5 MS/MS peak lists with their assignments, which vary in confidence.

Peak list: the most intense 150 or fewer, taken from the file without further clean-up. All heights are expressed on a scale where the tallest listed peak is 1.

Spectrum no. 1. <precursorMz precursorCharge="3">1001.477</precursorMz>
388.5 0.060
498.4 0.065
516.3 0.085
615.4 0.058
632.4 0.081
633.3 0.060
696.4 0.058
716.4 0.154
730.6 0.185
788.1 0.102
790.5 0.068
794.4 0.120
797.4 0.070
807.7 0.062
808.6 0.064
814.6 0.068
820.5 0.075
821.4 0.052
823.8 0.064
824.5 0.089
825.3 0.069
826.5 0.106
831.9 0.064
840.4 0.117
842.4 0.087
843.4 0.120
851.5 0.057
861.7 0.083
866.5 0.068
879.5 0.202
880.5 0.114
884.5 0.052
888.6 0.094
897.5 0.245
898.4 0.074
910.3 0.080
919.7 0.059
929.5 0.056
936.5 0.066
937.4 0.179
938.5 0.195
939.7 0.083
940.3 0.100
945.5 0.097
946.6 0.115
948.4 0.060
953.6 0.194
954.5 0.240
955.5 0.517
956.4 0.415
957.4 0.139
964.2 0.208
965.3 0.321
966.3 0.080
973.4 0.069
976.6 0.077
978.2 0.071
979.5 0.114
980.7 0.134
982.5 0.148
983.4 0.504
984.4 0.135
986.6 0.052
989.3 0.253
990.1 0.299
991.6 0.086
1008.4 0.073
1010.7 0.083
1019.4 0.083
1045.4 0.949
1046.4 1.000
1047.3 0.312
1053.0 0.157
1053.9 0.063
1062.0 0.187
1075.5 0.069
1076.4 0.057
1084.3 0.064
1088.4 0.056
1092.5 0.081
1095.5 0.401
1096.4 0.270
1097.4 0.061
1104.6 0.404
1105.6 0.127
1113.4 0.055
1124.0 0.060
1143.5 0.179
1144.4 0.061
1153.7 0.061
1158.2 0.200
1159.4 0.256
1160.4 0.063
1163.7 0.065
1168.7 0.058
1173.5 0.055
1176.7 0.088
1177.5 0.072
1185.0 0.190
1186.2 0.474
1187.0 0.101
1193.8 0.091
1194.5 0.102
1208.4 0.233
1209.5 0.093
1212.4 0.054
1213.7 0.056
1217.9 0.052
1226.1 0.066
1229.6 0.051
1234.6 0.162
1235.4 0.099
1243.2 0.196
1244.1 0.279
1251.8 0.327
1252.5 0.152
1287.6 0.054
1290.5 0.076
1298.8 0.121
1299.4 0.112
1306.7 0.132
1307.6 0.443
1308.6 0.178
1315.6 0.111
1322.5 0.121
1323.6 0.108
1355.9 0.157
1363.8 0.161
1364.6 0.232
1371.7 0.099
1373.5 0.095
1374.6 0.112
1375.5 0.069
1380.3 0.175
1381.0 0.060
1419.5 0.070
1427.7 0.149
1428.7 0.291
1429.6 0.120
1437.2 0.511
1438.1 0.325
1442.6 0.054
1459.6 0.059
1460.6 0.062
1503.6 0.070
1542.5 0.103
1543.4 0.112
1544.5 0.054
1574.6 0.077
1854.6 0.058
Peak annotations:
y4	516.3
y5 +V	615.4
y6 +T	716.4
y7 +Y	879.5
y8 +E	1008.4
y9 +S	1095.5
y10 +L	1208.4
y11 +N	1322.5
y12 +H	1459.6
y13 +D	1574.6
y13^2+	788.1
y14^2+ +F	861.7
y16^2+ +ST	955.5
y17^2+ +Q	1019.4
y19^2+ +GI	1104.6
y20^2+ +Y	1186.2
y21^2+ +M	1251.8
y22^2+ +Q	1315.6
y23^2+ +E	1380.3
y24^2+ +N	1437.2
b8	964.2
b9 +Q	1092.5
b13	1542.5
b14^2+ +H	840.4
b15^2+ +N	897.5
b16^2+ +L	953.6
b18^2+ +SE	1062.0
b19^2+ +Y	1143.5
b20^2+ +T	1193.8
b22^2+ +VQ	1307.6
b18-H2O^2+	1053.0
b20-H2O^2+	1185.0
b21-H2O^2+	1234.6
a11	1252.5
y7 13C	880.5
y9 13C	1096.4
y10 13C	1209.5
y11 13C	1323.6
y12 13C	1460.6
b13 13C	1543.4
Top candidate: KNEQMYGIQSTFDHNLSEYTVQLQK isolated at M+1, 85%

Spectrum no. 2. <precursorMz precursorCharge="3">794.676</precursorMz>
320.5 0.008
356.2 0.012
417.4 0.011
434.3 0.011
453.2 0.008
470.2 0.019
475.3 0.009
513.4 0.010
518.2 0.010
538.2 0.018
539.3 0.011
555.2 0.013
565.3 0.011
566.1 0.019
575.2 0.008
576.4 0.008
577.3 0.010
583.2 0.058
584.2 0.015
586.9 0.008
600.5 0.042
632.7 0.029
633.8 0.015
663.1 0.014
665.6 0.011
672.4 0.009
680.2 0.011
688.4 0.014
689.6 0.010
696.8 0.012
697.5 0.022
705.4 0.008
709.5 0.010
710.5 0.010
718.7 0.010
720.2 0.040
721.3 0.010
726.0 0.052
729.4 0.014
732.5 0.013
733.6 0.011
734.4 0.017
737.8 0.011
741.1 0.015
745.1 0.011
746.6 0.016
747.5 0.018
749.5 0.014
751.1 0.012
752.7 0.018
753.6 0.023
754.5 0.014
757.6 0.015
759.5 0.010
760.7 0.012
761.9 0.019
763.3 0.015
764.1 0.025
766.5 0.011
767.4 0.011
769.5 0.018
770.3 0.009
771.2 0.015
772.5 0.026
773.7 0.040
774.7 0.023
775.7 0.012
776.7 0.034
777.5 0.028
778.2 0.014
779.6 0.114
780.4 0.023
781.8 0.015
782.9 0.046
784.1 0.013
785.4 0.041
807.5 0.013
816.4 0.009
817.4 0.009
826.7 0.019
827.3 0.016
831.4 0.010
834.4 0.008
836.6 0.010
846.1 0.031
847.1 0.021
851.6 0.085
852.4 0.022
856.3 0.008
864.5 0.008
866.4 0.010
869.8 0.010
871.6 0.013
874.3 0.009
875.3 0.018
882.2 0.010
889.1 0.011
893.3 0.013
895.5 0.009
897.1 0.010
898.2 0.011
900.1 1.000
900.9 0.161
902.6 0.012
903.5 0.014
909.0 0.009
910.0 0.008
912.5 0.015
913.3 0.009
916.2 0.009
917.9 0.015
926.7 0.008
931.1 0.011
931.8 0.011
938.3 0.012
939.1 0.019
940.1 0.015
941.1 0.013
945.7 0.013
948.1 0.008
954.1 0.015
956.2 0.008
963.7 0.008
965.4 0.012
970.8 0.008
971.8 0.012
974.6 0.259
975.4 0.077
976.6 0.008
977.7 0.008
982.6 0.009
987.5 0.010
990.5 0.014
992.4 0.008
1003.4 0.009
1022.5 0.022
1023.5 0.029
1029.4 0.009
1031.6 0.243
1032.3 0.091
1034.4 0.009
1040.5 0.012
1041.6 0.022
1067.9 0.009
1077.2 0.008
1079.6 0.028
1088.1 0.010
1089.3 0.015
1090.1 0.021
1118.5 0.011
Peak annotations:
y14^2+	851.6
y15^2+ +P	900.1
y15^3+	600.5
y16^2+ +C(+45.99)	974.6
y17^2+ +N	1031.6
b5	583.2
b13^2+	779.6
y17-H2O^2+	1022.5
b5 13C	584.2
Top candidate: GC(+45.99)INC(+45.99)PPC(+45.99)YNLIQDAVNIHR isolated at M+1, 90%

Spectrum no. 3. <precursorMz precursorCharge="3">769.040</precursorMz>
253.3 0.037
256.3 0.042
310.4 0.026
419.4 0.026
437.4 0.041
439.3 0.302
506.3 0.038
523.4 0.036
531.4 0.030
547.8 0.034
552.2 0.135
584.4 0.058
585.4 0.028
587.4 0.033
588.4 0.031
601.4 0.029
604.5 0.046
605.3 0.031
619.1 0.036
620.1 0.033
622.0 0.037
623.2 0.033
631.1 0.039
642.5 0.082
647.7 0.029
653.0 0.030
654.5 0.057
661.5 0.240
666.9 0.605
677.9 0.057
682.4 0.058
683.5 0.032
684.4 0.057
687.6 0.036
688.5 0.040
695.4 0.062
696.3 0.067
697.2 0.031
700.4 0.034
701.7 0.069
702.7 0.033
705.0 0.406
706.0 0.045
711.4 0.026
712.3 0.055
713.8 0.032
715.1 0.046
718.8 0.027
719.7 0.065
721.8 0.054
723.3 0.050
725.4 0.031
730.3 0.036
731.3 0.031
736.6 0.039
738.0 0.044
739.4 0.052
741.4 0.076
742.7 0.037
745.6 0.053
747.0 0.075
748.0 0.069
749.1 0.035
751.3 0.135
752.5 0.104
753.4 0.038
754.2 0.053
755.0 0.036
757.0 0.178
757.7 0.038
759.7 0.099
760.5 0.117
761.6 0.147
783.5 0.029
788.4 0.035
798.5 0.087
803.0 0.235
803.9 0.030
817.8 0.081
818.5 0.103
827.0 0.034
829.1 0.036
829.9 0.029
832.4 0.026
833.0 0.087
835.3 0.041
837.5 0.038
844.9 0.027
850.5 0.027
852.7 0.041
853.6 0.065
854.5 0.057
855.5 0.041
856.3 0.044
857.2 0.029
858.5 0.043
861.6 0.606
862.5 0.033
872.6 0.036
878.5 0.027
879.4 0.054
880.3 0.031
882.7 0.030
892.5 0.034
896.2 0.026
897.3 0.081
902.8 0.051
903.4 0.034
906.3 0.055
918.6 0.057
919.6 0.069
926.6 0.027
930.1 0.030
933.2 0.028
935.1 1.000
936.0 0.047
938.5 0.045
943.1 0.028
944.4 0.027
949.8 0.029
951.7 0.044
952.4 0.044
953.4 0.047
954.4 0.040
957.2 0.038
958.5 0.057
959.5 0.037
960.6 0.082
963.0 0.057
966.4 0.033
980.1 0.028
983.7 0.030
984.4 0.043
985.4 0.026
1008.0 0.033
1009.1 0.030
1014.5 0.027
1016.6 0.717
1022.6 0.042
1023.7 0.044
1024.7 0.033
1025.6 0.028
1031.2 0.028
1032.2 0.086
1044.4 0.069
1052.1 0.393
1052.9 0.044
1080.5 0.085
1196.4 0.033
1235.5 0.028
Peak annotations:
y5	730.3
y10^2+	661.5
y11^2+ +S	705.0
y12^2+ +L	761.6
y13^2+ +L	817.8
y14^2+ +S	861.6
y15^2+ +F	935.1
y16^2+ +Y	1016.6
y17^2+ +A	1052.1
b8	897.3
b9 +S	984.4
b18^2+ or b10-H2O	1080.5
b9 13C	985.4
Top candidate: DSAYFSLLSNIHNIQQ(+0.98)YYK, 50%; DSAYFSLLSNIHNIQ(+0.98)QYYK, 40%

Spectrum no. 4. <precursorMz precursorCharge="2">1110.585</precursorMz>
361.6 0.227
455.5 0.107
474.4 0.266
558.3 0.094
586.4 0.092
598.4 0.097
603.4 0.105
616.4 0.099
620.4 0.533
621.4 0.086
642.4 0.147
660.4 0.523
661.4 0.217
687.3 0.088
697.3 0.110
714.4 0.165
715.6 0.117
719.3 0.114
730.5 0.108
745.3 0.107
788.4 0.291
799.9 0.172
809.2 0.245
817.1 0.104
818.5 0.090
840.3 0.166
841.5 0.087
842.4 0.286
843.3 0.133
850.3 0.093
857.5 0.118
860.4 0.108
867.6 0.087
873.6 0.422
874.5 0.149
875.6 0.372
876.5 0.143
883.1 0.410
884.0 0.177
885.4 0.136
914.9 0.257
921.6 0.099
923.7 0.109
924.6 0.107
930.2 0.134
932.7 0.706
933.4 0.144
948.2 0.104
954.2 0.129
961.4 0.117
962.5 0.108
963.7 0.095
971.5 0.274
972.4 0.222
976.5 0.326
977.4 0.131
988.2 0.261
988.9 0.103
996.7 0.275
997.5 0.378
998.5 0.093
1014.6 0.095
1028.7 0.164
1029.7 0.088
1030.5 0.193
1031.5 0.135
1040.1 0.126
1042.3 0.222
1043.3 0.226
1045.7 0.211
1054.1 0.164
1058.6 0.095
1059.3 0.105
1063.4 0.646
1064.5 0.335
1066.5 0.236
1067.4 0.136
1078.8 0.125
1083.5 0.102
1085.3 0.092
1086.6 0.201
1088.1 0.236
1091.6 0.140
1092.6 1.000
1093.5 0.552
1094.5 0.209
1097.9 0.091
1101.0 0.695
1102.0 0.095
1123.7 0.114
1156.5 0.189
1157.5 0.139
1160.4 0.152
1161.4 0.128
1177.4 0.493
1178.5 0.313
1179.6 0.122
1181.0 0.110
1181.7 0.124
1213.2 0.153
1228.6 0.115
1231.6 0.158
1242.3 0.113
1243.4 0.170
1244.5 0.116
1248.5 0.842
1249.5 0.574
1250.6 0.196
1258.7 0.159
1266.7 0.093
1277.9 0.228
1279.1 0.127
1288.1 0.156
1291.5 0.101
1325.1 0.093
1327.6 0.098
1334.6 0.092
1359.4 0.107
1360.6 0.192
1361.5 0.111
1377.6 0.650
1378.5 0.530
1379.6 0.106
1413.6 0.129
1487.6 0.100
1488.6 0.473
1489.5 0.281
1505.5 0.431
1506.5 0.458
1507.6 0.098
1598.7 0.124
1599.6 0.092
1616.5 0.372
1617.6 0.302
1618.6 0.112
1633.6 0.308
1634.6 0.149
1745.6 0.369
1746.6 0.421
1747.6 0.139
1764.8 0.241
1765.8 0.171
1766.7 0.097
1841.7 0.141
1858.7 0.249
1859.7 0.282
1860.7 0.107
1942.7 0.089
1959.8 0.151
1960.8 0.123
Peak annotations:
y5	603.4
y6 +G	660.4
y7 +K	788.4
y8 +S	875.6
y9 +T	976.5
y10 +S	1063.4
y11 +N	1177.4
y12 +A	1248.5
y13 +E	1377.6
y14 +Q	1505.5
y15 +Q	1633.6
y16 +M	1764.8
y16^2+	883.1
y17^2+ +V	932.7
y18^2+ +E	997.5
b6	714.4
b7 +Q	842.4
b9 +EA	1042.3
b10 +N	1156.5
b11 +S	1243.4
b15	1616.5
b16 +E	1745.6
b17 +I	1858.7
b18 +T	1959.8
b6-NH3	697.3
b8-NH3	954.2
b13-H2O	1413.6
b17-NH3	1841.7
b18-NH3	1942.7
parent-H2O^2+	1101.0
y6 13C	661.4
b7 13C	843.3
y8 13C	876.5
y9 13C	977.4
y10 13C	1064.5
b10 13C	1157.5
y11 13C	1178.5
b11 13C	1244.5
y12 13C	1249.5
y13 13C	1378.5
y14 13C	1506.5
b15 13C	1617.6
y15 13C	1634.6
b16 13C	1746.6
y16 13C	1765.8
b17 13C	1859.7
b18 13C	1960.8
Top candidate: ILEVMQQEANSTSKGEITLK isolated at M+1, 65%; ILEVMQQEAN(+0.98)STSKGEITLK, 20%; ILEVMQQ(+0.98)EANSTSKGEITLK, 10%; ILEVMQ(+0.98)QEANSTSKGEITLK, 5%

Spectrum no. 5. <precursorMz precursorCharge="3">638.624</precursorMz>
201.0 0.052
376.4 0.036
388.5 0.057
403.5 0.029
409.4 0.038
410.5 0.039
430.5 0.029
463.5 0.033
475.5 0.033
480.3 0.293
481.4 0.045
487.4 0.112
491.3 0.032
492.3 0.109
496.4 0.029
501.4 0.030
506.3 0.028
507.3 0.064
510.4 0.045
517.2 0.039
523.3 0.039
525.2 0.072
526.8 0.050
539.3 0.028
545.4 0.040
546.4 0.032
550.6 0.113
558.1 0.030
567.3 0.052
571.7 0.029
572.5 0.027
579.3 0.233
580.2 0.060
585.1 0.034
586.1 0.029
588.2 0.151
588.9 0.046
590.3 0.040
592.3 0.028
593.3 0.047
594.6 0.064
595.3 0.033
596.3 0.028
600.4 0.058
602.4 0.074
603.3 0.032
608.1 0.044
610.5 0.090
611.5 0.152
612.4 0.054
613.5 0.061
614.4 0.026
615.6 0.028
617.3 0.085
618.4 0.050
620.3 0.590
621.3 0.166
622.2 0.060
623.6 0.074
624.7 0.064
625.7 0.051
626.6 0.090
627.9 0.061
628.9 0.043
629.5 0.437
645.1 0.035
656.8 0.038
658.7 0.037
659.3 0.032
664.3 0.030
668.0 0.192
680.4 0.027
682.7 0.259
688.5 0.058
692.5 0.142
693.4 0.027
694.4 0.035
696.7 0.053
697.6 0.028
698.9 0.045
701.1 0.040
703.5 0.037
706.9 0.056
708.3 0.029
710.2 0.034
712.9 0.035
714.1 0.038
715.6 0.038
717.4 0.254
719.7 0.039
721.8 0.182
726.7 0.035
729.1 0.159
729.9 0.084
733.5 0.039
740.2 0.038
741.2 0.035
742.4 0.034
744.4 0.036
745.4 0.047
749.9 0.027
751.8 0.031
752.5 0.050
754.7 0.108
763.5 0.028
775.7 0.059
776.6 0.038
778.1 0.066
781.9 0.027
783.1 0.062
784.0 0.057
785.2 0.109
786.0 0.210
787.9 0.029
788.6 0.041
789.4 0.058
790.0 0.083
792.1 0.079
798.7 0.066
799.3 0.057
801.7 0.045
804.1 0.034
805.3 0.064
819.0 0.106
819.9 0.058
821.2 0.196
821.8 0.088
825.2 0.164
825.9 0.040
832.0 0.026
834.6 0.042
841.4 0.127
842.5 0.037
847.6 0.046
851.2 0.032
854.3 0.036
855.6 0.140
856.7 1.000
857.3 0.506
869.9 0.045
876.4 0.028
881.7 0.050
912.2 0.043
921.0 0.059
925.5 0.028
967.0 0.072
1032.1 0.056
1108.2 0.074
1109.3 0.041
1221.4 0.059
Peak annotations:
y4	480.3
y5 +V	579.3
y6 +L	692.5
b7	745.4
b11^2+	611.5
b12^2+ +L	668.0
b15^2+ +VC(+45.99)V	841.4
b13^2+ or a7	717.4
y4 13C	481.4
y5 13C	580.2
y6 13C	693.4
Top candidate: GTQETLDC(+45.99)DVLLVC(+45.99)VGR isolated at M+1, 90%

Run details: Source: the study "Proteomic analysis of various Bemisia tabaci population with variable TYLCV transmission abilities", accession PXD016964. Sample: Bemisia tabaci. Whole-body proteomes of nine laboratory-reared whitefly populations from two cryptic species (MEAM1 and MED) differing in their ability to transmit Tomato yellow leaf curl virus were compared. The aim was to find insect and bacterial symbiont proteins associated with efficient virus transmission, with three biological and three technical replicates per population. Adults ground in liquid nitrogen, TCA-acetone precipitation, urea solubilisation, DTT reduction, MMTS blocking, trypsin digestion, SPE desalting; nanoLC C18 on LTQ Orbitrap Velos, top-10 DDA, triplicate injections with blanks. Recorded for this sample: material: whole adult insects; medium: cotton seedlings. Digestion: trypsin. The measurements were made on LTQ Orbitrap Velos. Fragment m/z values are accurate only to about 0.5.